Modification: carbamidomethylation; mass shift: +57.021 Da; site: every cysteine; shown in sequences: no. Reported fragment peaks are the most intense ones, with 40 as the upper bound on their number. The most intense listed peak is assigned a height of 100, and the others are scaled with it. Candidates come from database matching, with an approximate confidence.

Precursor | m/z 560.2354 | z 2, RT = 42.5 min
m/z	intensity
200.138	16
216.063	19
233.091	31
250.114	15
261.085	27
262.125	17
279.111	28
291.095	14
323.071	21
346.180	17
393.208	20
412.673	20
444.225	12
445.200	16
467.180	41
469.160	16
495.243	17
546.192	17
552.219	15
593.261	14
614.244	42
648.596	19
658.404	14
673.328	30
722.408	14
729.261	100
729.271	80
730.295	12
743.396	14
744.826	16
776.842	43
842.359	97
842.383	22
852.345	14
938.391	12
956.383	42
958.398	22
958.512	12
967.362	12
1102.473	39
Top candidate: YNIDFCCK
How sure: secure, 99%
Molecular formula: C48H70N12O15S2
Monoisotopic mass: 1118.4525 Da
Share of listed intensity explained: 36%
Bonds covered: 5 of 7
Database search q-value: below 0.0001
Peak annotations:
200.138	16	?
216.063	19	?
233.091	31	?
250.114	15	a2
261.085	27	b2-17
262.125	17	?
279.111	28	?
291.095	14	?
323.071	21	?
346.180	17	?
393.208	20	?
412.673	20	y6-18(2+)
444.225	12	?
445.200	16	?
467.180	41	y3
469.160	16	?
495.243	17	?
546.192	17	?
552.219	15	?
593.261	14	?
614.244	42	y4
648.596	19	?
658.404	14	?
673.328	30	?
722.408	14	?
729.261	100	?
729.271	80	y5
730.295	12	?
743.396	14	?
744.826	16	?
776.842	43	?
842.359	97	y6
842.383	22	?
852.345	14	?
938.391	12	y7-18
956.383	42	y7
958.398	22	?
958.512	12	?
967.362	12	?
1102.473	39	?

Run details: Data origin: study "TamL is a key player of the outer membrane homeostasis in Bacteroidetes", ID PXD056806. The sample derives from Flavobacterium johnsoniae. Sample details: medium: CYE medium. The digest was prepared with trypsin. The data come from timsTOF Pro.